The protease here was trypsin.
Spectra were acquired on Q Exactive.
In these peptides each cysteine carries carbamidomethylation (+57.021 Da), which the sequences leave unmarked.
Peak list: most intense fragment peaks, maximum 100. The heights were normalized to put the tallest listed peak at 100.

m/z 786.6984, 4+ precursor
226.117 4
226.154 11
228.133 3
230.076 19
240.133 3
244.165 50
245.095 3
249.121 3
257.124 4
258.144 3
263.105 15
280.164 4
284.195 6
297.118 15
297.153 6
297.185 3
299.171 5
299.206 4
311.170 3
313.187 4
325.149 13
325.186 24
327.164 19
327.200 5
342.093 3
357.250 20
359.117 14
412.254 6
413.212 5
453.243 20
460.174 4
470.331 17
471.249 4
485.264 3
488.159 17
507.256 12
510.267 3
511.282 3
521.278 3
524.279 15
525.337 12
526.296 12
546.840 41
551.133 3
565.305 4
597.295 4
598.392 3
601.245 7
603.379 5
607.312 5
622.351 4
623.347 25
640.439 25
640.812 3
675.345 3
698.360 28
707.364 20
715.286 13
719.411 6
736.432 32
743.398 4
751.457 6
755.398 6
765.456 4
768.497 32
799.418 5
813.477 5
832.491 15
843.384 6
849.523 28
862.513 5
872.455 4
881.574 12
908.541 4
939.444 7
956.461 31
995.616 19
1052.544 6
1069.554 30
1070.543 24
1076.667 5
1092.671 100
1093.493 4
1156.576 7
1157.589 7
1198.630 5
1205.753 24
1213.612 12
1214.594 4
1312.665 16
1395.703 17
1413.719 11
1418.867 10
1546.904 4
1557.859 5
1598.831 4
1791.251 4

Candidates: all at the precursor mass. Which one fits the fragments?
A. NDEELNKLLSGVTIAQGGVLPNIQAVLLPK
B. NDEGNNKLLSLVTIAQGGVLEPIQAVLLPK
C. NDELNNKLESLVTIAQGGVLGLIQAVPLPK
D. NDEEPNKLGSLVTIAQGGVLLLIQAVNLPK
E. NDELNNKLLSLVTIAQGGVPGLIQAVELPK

A
Number of matched b and y ions: 28 for A, 9 for B, 4 for C, 6 for D and 4 for E.

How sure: high, 99%
Annotated peaks: y2 (244.165); y3 (357.250); y4 (470.331); y6 (640.439); y7 (768.497); y8 (881.574); y9 (995.616); y10 (1092.671); y10++ (546.840); y11 (1205.753); y11++ (603.379); y14 (1418.867); y15 (1546.904); b2 (230.076); b3 (359.117); b4 (488.159); b5 (601.245); b6 (715.286); b7 (843.384); b8 (956.461); b9 (1069.554); b10 (1156.576); b11 (1213.612); b11++ (607.312); b12 (1312.665); b13 (1413.719); b13++ (707.364); b15++ (799.418); y2-H2O (226.154); y7-NH3 (751.457); y15-NH3++ (765.456); b3-NH3 (342.093); b8-NH3 (939.444); b13-H2O (1395.703); b13-H2O++ (698.360); b14-NH3++ (755.398); internal LN (228.133); internal LSG-H2O (240.133); internal AQG (257.124); internal LSG (258.144); internal AVL (284.195); internal QAV (299.171); internal IAQ (313.187); internal LPN (325.186); internal GGVL (327.200); internal IQAV (412.254); internal PNIQ (453.243); internal PNIQA (524.279); internal PNIQAV (623.347); b10 iso1 (1157.589)